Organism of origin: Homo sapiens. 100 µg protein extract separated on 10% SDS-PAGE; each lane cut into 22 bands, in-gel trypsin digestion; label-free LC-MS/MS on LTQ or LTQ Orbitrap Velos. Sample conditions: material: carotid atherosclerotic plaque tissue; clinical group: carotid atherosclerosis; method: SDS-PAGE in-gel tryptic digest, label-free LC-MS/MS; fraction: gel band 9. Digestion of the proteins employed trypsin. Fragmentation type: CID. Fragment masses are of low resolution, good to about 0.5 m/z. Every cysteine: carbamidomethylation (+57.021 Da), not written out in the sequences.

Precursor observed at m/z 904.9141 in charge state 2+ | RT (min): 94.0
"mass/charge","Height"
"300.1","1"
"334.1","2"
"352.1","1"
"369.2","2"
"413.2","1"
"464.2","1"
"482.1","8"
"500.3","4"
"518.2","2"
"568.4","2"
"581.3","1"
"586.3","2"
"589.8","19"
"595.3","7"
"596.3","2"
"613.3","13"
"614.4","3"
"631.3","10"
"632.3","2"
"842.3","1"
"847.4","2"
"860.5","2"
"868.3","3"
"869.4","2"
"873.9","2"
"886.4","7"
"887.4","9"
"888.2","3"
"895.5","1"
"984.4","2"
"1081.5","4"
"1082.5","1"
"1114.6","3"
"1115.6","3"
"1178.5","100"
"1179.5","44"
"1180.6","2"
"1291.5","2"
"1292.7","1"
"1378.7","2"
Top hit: ISETSLPPD[-18.0106]M[+15.9949]YECLR
Reliability: 30%
Also possible: ISETSLPPDM[+15.9949]YE[-18.0106]CLR (5%)
Too few site-determining ions to place the modification firmly.
Peak identities under the best match: y(6) (887.4); y(8) (1081.5); y(9) (1178.5); y(9)^2+ (589.8); y(10) (1291.5); b(5) (518.2); b(6) (631.3); b(5)-H2O (500.3); b(6)-H2O (613.3); b(6)-H2O M+1 (614.4); b(6) M+1 (632.3); y(6) M+1 (888.2); y(8) M+1 (1082.5); y(9) M+1 (1179.5); y(10) M+1 (1292.7)